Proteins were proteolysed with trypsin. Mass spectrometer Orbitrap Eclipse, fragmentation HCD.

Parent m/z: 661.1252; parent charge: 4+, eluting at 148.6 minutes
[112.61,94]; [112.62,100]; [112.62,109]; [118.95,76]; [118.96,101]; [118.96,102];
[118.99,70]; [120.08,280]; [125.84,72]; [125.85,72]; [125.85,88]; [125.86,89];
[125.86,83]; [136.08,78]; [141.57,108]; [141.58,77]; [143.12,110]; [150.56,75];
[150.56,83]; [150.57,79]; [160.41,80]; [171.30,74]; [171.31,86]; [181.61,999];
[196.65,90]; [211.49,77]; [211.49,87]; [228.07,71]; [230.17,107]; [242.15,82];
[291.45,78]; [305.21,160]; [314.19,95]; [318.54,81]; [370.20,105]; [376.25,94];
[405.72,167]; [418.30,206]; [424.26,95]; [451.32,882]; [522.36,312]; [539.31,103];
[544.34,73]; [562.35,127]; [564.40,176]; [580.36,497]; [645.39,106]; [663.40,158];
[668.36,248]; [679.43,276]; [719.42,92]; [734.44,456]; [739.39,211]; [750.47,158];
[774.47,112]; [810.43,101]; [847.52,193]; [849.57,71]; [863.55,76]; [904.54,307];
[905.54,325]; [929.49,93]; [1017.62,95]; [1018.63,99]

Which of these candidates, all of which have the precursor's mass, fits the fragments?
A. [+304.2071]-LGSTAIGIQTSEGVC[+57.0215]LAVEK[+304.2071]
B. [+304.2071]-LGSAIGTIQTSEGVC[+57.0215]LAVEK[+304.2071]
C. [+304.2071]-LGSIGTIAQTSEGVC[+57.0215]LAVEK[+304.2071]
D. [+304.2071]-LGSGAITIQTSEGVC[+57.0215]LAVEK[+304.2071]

Choice A, [+304.2071]-LGSTAIGIQTSEGVC[+57.0215]LAVEK[+304.2071]. Looking at matched b and y ions, we get 12 for A, 9 for B, 8 for C and 9 for D.

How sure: 0.99
Fragment ions: 451.32 = y1, 580.36 = y2, 679.43 = y3, 750.47 = y4, 863.55 = y5, 418.30 = b1, 562.35 = b3, 663.40 = b4, 734.44 = b5, 847.52 = b6, 904.54 = b7, 1017.62 = b8, 544.34 = b3-18, 645.39 = b4-18, 242.15 = internal-AIG, 305.21 = whole tag, 905.54 = b7 M+1, 1018.63 = b8 M+1